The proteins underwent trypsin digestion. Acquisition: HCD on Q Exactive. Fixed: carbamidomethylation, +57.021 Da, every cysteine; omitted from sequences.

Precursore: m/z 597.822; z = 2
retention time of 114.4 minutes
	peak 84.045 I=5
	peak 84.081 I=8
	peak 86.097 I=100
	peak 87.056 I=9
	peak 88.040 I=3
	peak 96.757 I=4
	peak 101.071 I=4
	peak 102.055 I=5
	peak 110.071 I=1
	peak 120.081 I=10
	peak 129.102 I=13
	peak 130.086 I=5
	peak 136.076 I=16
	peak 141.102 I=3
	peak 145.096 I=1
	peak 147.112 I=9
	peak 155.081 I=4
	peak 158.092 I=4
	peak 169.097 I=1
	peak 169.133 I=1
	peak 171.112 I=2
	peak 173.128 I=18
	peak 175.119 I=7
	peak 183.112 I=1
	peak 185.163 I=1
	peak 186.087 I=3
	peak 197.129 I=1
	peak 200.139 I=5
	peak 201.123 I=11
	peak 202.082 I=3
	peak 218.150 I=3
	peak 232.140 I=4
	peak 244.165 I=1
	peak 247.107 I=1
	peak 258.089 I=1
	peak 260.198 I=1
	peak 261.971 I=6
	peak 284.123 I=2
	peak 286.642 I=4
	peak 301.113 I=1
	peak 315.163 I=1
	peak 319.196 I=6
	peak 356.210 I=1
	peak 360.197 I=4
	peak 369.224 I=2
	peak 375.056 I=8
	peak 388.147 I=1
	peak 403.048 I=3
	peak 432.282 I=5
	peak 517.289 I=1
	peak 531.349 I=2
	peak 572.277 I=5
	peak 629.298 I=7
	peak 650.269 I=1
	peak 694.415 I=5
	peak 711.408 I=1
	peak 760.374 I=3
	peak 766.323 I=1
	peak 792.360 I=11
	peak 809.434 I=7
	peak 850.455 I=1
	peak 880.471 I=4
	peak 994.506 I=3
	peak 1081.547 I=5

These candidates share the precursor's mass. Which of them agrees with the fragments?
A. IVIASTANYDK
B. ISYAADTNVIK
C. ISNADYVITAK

Answer: C (ISNADYVITAK). Matched ions (b and y): 2 for A, 5 for B and 12 for C.

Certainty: near certain
Peak identities: 147.11 is y1, 218.15 is y2, 319.20 is y3, 432.28 is y4, 531.35 is y5, 694.42 is y6, 809.43 is y7, 880.47 is y8, 994.51 is y9, 1081.55 is y10, 201.12 is b2, 315.16 is b3, 129.10 is y1-18, 130.09 is y1-17, 200.14 is y2-18, 183.11 is b2-18, 173.13 is a2, 158.09 is int NA-28, 186.09 is int NA, 202.08 is int SN, 301.11 is int NAD, 388.15 is int SNAD, 84.08 is imm(K-17), 86.10 is imm(L/I), 87.06 is imm(N), 88.04 is imm(D), 136.08 is imm(Y)